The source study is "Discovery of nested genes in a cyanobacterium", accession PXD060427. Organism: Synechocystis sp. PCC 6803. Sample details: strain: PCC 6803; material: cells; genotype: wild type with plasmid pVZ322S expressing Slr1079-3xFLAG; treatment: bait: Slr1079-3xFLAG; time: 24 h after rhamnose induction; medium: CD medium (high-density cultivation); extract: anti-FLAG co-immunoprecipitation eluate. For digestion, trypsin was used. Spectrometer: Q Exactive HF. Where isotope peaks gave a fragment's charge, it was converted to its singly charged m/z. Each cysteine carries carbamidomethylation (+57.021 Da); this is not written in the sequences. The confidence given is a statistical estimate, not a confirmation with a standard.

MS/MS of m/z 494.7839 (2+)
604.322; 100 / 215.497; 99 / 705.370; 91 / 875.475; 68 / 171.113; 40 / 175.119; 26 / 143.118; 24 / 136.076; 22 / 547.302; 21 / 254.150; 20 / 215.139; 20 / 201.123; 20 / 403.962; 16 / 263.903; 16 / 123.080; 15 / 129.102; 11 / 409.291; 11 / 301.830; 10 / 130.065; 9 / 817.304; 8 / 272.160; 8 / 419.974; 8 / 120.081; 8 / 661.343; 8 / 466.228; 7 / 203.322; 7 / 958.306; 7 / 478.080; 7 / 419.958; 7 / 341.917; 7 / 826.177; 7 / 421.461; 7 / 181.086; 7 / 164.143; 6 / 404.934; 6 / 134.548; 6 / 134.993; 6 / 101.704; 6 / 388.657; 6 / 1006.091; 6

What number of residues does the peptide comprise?
10 residues in total.

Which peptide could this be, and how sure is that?
IGLTGGMAIR (secure, 99%)

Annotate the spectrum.
  175.12 y1+
  547.30 y5+
  604.32 y6+
  705.37 y7+
  875.48 y9+
  171.11 b2+
  143.12 a2+
  215.14 internal LT
  254.15 internal GLT-H2O
  272.16 internal GLT

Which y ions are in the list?
y1, y5, y6, y7 and y9.

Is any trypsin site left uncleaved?
Zero.